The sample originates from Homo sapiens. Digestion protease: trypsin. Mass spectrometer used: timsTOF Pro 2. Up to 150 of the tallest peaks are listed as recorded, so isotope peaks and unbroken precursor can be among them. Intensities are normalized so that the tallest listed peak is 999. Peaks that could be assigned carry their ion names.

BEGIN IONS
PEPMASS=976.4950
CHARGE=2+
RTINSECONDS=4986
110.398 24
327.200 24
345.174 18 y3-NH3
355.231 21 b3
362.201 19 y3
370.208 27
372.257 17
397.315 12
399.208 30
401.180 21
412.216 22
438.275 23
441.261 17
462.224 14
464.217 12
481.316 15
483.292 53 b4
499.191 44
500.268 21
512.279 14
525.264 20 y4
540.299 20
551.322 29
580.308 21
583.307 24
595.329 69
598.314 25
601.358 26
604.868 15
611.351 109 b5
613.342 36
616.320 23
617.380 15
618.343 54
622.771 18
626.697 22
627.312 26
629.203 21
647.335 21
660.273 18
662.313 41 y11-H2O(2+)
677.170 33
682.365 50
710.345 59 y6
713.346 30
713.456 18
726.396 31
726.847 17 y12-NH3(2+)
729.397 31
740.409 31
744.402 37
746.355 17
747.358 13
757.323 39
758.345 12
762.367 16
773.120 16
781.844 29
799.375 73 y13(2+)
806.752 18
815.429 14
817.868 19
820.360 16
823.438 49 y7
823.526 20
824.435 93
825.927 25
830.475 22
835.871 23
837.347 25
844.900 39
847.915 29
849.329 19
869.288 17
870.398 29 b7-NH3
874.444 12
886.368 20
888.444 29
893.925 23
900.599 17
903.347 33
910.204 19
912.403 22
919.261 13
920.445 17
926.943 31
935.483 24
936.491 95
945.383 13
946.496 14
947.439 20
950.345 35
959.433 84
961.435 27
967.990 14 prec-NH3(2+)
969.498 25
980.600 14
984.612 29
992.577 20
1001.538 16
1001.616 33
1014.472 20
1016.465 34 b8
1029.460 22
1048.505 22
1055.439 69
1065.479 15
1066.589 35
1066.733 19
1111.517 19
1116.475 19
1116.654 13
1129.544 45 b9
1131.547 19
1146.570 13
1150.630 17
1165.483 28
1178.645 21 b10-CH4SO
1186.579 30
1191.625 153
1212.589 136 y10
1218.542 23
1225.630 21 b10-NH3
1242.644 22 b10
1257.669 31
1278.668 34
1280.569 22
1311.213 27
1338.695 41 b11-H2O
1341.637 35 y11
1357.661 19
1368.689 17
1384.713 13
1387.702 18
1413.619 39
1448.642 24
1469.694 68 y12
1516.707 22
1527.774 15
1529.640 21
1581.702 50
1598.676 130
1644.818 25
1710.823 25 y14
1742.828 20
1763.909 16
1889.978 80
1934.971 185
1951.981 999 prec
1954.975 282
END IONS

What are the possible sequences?
* LQLQQEM[Oxidation]ELLNAYQSK [99%]